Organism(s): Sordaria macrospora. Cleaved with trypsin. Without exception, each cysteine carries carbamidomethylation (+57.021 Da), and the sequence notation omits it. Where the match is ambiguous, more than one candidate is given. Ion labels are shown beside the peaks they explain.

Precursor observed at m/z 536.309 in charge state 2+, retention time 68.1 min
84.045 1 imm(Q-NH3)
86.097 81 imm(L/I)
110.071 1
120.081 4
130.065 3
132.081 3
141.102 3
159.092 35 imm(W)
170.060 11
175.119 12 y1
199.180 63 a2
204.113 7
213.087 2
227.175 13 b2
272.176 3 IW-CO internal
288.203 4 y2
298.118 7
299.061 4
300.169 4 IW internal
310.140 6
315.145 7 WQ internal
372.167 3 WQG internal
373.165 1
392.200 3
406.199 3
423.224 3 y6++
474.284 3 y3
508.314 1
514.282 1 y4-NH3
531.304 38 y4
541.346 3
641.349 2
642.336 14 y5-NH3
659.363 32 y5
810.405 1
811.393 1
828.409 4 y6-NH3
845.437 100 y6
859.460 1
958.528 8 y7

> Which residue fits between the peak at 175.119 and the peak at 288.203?
That is a gap of 113.084, so it matches leucine or isoleucine (L/I) (residue mass 113.084).

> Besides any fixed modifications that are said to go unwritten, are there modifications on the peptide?
Modifications to report: none.

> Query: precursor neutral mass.
1070.603 Da [(m/z − 1.00728) × 2].

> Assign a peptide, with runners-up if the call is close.
* IIWQGWLR (confidence 0.99)

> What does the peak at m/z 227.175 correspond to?
You are looking at b2 at m/z 227.175, which corresponds to the first 2 residues (II), charge 1+.

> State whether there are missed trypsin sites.
Missed sites: 0.

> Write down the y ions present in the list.
y1, y2, y3, y4, y5, y6 and y7.

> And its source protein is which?
PH domain-containing protein (SMACR_02149, A0A8S8ZXJ6), residues 298 to 305.